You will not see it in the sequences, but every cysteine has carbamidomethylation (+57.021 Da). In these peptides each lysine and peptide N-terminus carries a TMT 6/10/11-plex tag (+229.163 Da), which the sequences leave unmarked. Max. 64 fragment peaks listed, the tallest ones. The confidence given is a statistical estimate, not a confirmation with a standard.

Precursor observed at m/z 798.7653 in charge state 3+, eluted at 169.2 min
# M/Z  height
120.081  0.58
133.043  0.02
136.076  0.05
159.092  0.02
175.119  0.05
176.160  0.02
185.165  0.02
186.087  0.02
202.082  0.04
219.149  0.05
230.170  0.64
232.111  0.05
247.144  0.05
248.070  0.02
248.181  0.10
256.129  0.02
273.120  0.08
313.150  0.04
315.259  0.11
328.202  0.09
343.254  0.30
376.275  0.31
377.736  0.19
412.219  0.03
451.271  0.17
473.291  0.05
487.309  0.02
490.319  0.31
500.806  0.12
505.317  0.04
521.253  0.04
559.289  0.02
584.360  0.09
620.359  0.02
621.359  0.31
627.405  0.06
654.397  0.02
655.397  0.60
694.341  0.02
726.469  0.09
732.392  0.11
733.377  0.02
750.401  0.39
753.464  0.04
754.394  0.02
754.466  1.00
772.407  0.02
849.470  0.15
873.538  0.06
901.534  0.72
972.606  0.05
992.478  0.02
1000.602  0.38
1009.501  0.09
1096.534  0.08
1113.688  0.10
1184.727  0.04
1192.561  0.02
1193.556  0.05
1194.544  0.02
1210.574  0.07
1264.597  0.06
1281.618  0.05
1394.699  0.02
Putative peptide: LPSGAVFVIANSCVEMNK
ID confidence: near certain, 99%
Formula: C100[13C]8H178N24[15N]2O30S2 | Theoretical neutral mass: 2393.2853 Da | Precursor mass error: -4.7 ppm | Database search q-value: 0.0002 | Neutral mass: 2393.274 Da | Order not shown by the fragments: P2-G4
Explained peaks: 120.081 is Imm-F | 133.043 is Imm-C(cam) | 186.087 is int(AN) | 202.082 is int(NS) | 219.149 is int(VF-CO) | 230.170 is whole tag | 247.144 is int(VF) | 248.070 is int(SC) | 273.120 is int(ANS) | 313.150 is int(PSGA) | 315.259 is a1 | 343.254 is b1 | 376.275 is y1 | 412.219 is int(PSGAV) | 473.291 is y2-NH3 | 490.319 is y2 | 559.289 is int(PSGAVF) | 584.360 is b4 | 621.359 is y3 | 627.405 is a5 | 655.397 is b5 | 726.469 is a6 | 732.392 is y4-H2O | 733.377 is y4-NH3 | 750.401 is y4 | 754.466 is b6 | 849.470 is y5 | 873.538 is a7 | 901.534 is b7 | 972.606 is a8 | 992.478 is y6-NH3 | 1000.602 is b8 | 1009.501 is y6 | 1096.534 is y7 | 1113.688 is b9 | 1184.727 is b10 | 1192.561 is y8-H2O | 1193.556 is y8-NH3 | 1210.574 is y8 | 1264.597 is y9-NH3 | 1281.618 is y9 | 1394.699 is y10

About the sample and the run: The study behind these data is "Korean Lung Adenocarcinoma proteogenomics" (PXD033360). The sample originates from Homo sapiens. Conditions of this sample: material: lung tissue; clinical group: never-smoker lung adenocarcinoma without EGFR or ALK alteration; extract: tryptic peptides, high-pH reversed-phase fraction, global proteome; fraction: 21. Digestion was done with trypsin. Instrument and fragmentation method: Q Exactive, HCD.